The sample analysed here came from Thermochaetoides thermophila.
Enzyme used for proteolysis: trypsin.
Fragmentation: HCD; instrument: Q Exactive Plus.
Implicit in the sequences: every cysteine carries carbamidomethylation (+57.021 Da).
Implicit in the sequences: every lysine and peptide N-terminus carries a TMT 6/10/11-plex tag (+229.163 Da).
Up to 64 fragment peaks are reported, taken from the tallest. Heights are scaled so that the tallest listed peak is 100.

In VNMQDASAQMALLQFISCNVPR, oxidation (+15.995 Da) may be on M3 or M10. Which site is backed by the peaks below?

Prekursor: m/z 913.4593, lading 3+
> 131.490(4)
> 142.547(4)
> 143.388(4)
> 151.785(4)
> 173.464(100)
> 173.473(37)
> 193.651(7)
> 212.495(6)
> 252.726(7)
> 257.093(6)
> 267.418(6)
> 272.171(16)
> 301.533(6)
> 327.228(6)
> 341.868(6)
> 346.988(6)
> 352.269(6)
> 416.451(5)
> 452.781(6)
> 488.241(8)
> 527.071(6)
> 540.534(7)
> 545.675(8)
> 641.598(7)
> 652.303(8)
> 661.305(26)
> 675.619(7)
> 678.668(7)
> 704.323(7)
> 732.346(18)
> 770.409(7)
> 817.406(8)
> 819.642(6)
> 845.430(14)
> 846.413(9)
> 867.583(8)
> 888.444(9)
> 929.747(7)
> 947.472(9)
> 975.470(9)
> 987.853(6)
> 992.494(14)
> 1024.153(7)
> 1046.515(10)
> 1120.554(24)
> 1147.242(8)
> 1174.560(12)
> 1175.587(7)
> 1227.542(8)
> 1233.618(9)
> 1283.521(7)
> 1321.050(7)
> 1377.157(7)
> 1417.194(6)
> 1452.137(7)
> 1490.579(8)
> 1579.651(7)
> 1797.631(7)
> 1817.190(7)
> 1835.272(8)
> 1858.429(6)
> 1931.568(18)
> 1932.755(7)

With the modification on M10 there is a fit to b6 at 888.444, b8 at 1046.515 and b9 at 1174.560; with it on M3 there is not. The modified site is M10, giving VNMQDASAQM(+15.99)ALLQFISCNVPR.

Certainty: 0.99
Annotated peaks: 272.171 [y2]; 732.346 [y6]; 845.430 [y7]; 992.494 [y8]; 1120.554 [y9]; 817.406 [b5]; 888.444 [b6]; 975.470 [b7]; 1046.515 [b8]; 1174.560 [b9]; 488.241 [y8-NH3++]